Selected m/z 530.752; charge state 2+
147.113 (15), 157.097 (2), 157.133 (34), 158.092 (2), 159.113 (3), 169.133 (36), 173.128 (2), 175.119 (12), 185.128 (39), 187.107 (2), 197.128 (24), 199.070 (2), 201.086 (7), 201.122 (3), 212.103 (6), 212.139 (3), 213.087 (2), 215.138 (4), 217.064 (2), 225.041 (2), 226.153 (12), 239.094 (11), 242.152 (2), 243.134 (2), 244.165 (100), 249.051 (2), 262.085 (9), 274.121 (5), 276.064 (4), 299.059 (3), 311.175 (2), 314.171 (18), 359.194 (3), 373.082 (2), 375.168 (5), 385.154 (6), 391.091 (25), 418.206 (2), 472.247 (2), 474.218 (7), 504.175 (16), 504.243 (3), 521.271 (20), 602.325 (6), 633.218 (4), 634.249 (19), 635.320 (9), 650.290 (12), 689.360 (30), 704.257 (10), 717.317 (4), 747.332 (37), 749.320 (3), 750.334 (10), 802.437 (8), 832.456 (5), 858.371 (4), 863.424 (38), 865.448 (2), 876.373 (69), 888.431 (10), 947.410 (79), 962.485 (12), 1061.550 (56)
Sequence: IAELC[Carbamidomethyl]DDPK - almost certain, 99%
PTMs: carbamidomethylation on C5
Elemental formula: C44H73N11O17S
Monoisotopic mass: 1059.4907 Da
Bond coverage: 8 of 8
Organism: Homo sapiens
Order taken from the database: none
Matched peaks:
147.113 15 y1
157.097 2 ?
157.133 34 a2
158.092 2 ?
159.113 3 ?
169.133 36 ?
173.128 2 ?
175.119 12 ?
185.128 39 b2
187.107 2 ?
197.128 24 ?
199.070 2 ?
201.086 7 AE internal
201.122 3 ?
212.103 6 ?
212.139 3 ?
213.087 2 DP internal
215.138 4 EL-CO internal
217.064 2 ?
225.041 2 ?
226.153 12 y2-H2O
239.094 11 ?
242.152 2 ?
243.134 2 EL internal
244.165 100 y2
249.051 2 ?
262.085 9 ?
274.121 5 LC[Carbamidomethyl] internal
276.064 4 C[Carbamidomethyl]D internal
299.059 3 ?
311.175 2 ?
314.171 18 b3
359.194 3 y3
373.082 2 ?
375.168 5 ?
385.154 6 ?
391.091 25 C[Carbamidomethyl]DD internal
418.206 2 ?
472.247 2 ?
474.218 7 y4
504.175 16 LC[Carbamidomethyl]DD internal
504.243 3 ?
521.271 20 ?
602.325 6 ?
633.218 4 ?
634.249 19 y5
635.320 9 ?
650.290 12 ?
689.360 30 ?
704.257 10 ?
717.317 4 ?
747.332 37 y6
749.320 3 ?
750.334 10 ?
802.437 8 ?
832.456 5 ?
858.371 4 y7-H2O
863.424 38 ?
865.448 2 ?
876.373 69 y7
888.431 10 ?
947.410 79 y8
962.485 12 ?
1061.550 56 ?

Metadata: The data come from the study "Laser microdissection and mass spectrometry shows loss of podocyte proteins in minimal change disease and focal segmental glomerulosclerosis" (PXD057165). The sample was prepared from Homo sapiens. The proteins were cleaved with trypsin. Spectra were acquired on Q Exactive.